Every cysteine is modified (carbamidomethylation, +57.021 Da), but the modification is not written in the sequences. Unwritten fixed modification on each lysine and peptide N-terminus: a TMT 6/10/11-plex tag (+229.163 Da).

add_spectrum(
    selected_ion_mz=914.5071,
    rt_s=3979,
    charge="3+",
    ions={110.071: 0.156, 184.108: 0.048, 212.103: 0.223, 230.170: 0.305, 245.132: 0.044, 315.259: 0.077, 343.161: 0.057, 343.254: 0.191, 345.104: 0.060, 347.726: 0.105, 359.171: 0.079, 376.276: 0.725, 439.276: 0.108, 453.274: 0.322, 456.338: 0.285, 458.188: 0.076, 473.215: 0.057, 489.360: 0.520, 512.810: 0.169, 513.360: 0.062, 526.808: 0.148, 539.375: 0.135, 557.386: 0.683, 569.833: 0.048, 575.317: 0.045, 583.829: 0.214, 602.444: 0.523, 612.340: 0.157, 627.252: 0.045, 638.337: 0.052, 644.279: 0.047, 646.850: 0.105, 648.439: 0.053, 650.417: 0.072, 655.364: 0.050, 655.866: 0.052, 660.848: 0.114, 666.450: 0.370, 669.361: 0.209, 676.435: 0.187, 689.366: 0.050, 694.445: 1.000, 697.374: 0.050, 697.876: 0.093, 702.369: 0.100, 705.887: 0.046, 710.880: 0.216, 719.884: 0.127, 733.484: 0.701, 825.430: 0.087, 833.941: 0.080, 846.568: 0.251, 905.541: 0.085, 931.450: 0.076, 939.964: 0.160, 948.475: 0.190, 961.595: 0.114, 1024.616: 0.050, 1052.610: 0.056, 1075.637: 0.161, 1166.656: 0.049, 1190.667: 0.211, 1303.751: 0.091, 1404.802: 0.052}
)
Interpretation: IITHPNFNGNTLDNDIMLIK
Probability correct: 99%
Not ruled out: none close
Modifications: only the fixed ones
Precursor error: +0.3 ppm
Backbone bonds with an ion: 18 of 19
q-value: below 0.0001
Protein: Trypsin (P00761)
Location: 78-97
Measured neutral mass: 2740.499 Da
Explained peaks: 110.071 -> imm. H | 184.108 -> int(PN-CO) | 212.103 -> int(PN) | 230.170 -> tag ion | 245.132 -> int(IM) | 315.259 -> a1 | 343.161 -> int(LDN) | 343.254 -> b1 | 345.104 -> int(DND) | 347.726 -> b4++ | 359.171 -> int(PNF) | 376.276 -> y1 | 453.274 -> b6++ | 456.338 -> b2 | 458.188 -> int(LDND) | 473.215 -> int(PNFN) | 489.360 -> y2 | 526.808 -> b7++ | 539.375 -> b3-H2O | 557.386 -> b3 | 575.317 -> b8-NH3++ | 583.829 -> b8++ | 602.444 -> y3 | 612.340 -> b9++ | 644.279 -> int(PNFNGN) | 660.848 -> b10-NH3++ | 666.450 -> a4 | 669.361 -> b10++ | 676.435 -> b4-H2O | 694.445 -> b4 | 710.880 -> b11-H2O++ | 719.884 -> b11++ | 733.484 -> y4 | 825.430 -> b13-NH3++ | 833.941 -> b13++ | 846.568 -> y5 | 905.541 -> b6 | 939.964 -> b15-NH3++ | 948.475 -> b15++ | 961.595 -> y6 | 1024.616 -> a7 | 1052.610 -> b7 | 1075.637 -> y7 | 1166.656 -> b8 | 1190.667 -> y8 | 1303.751 -> y9 | 1404.802 -> y10

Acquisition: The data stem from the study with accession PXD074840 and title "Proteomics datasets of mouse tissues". In terms of species, the sample is from Mus musculus. The digest was prepared with trypsin. The spectra come from Orbitrap Exploris 240, and fragmentation was by HCD.